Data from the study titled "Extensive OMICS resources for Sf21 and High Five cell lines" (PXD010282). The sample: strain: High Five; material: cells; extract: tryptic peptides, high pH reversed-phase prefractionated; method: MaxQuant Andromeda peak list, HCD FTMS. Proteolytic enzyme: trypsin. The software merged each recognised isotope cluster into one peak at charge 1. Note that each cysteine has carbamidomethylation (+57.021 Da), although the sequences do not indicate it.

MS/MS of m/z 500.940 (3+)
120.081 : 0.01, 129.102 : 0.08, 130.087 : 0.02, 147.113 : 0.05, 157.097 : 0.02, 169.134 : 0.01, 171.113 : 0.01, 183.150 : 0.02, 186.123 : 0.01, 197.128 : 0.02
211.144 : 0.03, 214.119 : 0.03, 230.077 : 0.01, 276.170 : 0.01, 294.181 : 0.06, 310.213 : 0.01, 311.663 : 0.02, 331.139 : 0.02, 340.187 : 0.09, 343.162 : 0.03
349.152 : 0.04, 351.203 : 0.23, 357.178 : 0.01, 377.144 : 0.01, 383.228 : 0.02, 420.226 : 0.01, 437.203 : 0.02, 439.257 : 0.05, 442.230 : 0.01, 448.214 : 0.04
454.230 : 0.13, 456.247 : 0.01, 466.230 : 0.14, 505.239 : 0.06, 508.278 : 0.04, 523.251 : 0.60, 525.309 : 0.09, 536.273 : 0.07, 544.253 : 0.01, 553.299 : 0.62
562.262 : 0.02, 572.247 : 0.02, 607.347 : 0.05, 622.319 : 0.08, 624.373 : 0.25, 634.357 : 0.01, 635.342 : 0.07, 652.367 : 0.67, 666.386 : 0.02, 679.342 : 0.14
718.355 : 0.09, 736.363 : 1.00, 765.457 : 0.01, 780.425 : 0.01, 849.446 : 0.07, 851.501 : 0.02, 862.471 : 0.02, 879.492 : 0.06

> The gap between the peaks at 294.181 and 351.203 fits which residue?
The gap comes to 57.022. The residue that fits is glycine (G), residue mass 57.021.

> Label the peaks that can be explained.
imm(F): 120.08
y1-H2O+: 129.10
y1-NH3+: 130.09
y1+: 147.11
int(GV): 157.10
a2+: 169.13
int(LG): 171.11
int(PL-CO): 183.15
int(NV-CO): 186.12
b2+: 197.13
int(PL): 211.14
int(NV): 214.12
int(GN[Deamidated]G): 230.08
y2-H2O+: 276.17
y2+: 294.18
b3+: 310.21
y6++: 311.66
int(PLE): 340.19
int(ENV): 343.16
y3+: 351.20
int(LEN): 357.18
int(GN[Deamidated]GF): 377.14
b4+: 439.26
int(PLEN): 454.23
int(LENV): 456.25
y4+: 466.23
y5+: 523.25
b5-NH3+: 536.27
b5+: 553.30
y6+: 622.32
a6+: 624.37
b6-H2O+: 634.36
b6-NH3+: 635.34
b6+: 652.37
int(PLENVL): 666.39
y7+: 679.34
y8+: 736.36
b7+: 765.46
y9+: 849.45
a9+: 851.50
b9-NH3+: 862.47
b9+: 879.49

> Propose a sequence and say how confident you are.
VPLENVLGGVGN[Deamidated]GFK [almost certain, 99%]